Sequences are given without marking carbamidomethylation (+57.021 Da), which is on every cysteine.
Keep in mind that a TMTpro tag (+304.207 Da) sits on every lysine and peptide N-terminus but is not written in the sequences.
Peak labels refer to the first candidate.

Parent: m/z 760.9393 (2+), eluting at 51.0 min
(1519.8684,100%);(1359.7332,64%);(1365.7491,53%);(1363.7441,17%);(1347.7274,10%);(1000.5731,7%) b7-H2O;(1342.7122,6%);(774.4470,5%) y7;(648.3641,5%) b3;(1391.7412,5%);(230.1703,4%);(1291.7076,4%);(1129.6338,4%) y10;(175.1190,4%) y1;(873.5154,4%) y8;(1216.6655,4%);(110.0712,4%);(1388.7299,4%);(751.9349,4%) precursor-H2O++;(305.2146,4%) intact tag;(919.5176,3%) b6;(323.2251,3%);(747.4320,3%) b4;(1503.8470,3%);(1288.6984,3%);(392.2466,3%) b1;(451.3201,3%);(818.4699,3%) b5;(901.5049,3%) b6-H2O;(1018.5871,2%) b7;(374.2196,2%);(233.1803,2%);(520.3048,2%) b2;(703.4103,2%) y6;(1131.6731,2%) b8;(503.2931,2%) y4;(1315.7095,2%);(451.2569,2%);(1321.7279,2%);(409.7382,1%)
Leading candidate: SQQVATVIQSR - 0.99
Modified residues: only the fixed ones
Calculated mass: 1519.8643 Da
Error: -0.2 ppm
Backbone bonds with an ion: 9 of 10
Protein match: Vacuolar protein sorting-associated protein 35 (Vps35, A0A8I6AI89)
Location: 329-339
Protein's organism: Rattus norvegicus
Specificity: one end was not made by the enzyme

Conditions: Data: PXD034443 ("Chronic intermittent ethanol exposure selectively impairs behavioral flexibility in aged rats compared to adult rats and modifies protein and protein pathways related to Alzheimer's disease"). The analysed material came from Rattus norvegicus. Recorded for this sample: material: hippocampus; time: young adult (8 weeks old at start); tmt mix: ethanol gavage and water gavage rats; fraction: 1. Cleavage enzyme: trypsin. Recorded on Q Exactive HF.